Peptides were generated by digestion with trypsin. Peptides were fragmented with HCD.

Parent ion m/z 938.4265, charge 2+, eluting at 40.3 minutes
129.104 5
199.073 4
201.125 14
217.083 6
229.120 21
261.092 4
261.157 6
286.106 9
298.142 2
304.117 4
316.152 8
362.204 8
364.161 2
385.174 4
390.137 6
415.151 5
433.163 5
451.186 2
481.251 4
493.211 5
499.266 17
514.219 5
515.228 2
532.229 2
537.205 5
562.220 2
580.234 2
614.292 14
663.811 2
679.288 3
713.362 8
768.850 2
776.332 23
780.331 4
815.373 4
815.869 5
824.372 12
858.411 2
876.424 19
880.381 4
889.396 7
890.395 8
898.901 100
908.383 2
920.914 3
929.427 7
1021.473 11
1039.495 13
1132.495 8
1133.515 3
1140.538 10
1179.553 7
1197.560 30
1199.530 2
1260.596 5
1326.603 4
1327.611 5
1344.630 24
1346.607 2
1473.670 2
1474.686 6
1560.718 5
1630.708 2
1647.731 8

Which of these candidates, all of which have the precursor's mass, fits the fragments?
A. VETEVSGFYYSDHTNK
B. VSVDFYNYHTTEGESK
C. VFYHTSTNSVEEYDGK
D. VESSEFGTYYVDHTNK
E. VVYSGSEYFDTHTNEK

Option D.

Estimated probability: 99%
Fragment annotation: {"1197.56": "y10", "1344.63": "y11", "229.12": "b2", "876.42": "y7", "499.27": "y4", "614.29": "y5", "201.13": "a2", "1039.50": "y8", "824.37": "y14^2", "1021.47": "y8-H2O", "1140.54": "y9", "286.11": "internal ESS-H2O", "362.20": "y3", "1647.73": "y14", "713.36": "y6", "316.15": "b3", "1179.55": "y10-H2O", "929.43": "precursor-H2O^2", "217.08": "internal ES", "261.16": "y2", "129.10": "y1-H2O", "1327.61": "y11-NH3", "1560.72": "y13", "815.87": "y14-NH3^2", "514.22": "b5-H2O", "385.17": "b4-H2O", "304.12": "internal ESS", "481.25": "y4-H2O", "815.37": "y14-H2O^2", "880.38": "y15-NH3^2", "199.07": "internal ES-H2O", "532.23": "b5", "298.14": "b3-H2O", "1473.67": "y12", "858.41": "y7-H2O", "1630.71": "y14-NH3", "663.81": "y11-H2O^2", "451.19": "internal SSEF", "515.23": "internal YVDH"}